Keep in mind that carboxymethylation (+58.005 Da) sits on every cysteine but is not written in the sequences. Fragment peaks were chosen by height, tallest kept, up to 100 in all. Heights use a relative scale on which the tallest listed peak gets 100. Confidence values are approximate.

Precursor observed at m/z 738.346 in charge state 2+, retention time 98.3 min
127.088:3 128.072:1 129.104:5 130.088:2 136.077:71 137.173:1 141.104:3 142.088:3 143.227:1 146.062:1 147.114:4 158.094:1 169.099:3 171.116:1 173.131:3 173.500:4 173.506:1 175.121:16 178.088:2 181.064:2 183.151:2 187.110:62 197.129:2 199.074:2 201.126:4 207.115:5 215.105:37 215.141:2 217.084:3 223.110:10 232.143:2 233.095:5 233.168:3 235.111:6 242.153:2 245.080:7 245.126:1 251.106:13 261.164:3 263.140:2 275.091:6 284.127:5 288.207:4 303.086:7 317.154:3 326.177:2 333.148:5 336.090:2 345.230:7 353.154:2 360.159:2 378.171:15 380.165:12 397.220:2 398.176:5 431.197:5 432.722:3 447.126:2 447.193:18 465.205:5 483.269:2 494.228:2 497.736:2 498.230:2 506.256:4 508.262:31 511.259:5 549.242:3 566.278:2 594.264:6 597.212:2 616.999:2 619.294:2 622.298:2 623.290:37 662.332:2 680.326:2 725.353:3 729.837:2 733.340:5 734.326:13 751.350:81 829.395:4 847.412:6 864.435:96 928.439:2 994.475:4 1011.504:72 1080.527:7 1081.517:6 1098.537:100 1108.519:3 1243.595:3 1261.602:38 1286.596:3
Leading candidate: DVYSFLQDM(+31.99)GLR (0.90)
Modifications: dioxidation on M9 | Formula: C64H98N16O22S | Intensity explained: 86% | Bonds covered: 10 of 11 | Observed mass: 1474.677 Da
Fragment ions: 136.08 imm. Y, 158.09 y1-NH3, 171.12 internal GL, 175.12 y1, 187.11 a2, 207.12 internal SF-CO, 215.11 b2, 223.11 internal YS-CO, 233.10 internal YS-H2O, 233.17 internal FL-CO, 235.11 internal SF, 242.15 internal LQ, 251.11 internal YS, 261.16 internal FL, 263.14 internal VY, 288.21 y2, 336.09 internal DM(+31.99)G, 345.23 y3, 360.16 b3-H2O, 378.17 b3, 380.17 internal YSF-H2O, 398.18 internal YSF, 432.72 y7^2, 447.19 b4-H2O, 465.21 b4, 506.26 y8^2, 508.26 y4, 511.26 internal YSFL, 594.26 b5-H2O, 622.30 y10-H2O^2, 623.29 y5, 725.35 b6, 729.84 p-NH3^2, 733.34 y6-H2O, 734.33 y6-NH3, 751.35 y6, 847.41 y7-NH3, 864.44 y7, 994.48 y8-NH3, 1011.50 y8, 1080.53 y9-H2O, 1081.52 y9-NH3, 1098.54 y9, 1243.60 y10-H2O, 1261.60 y10

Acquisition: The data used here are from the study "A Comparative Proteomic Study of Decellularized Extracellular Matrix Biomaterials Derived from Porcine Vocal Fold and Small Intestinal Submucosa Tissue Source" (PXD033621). Sample species: Sus scrofa. Conditions of this sample: material: small intestinal submucosa; treatment: decellularized (commercial). The digest was prepared with trypsin. These spectra were measured on Orbitrap Fusion.